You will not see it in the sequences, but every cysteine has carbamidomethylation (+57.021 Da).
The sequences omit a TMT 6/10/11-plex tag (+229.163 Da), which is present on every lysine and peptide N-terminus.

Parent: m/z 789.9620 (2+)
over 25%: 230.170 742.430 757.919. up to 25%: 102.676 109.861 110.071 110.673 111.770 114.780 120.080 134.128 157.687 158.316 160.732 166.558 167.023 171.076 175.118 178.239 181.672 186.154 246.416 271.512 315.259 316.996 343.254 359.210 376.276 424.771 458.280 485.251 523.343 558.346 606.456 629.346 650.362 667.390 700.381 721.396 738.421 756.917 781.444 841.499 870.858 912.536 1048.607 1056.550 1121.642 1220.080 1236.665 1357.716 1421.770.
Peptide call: LDGNLVAPPGQIR, 0.99
Molecular formula: C67[13C]4H120N19[15N]O20
Monoisotopic mass: 1577.9092 Da
Backbone bonds with an ion: 7 of 12
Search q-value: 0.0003
From protein: Tubulin-specific chaperone D (TBCD, A0ABI7WK70)
Residues: 170-182
Neutral mass: 1577.909 Da
Labelled peaks: 175.118 y1 | 230.170 intact tag | 315.259 a1 | 343.254 b1 | 458.280 b2 | 629.346 b4 | 650.362 y6-17 | 667.390 y6 | 721.396 y7-17 | 738.421 y7 | 742.430 b5 | 781.444 precursor-17^2 | 841.499 b6 | 912.536 b7 | 1121.642 y11 | 1236.665 y12

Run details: Organism: Felis catus. Experimental condition: material: kidney cortex. The proteins had been digested by trypsin. Mass spectrometer: Orbitrap Fusion Lumos.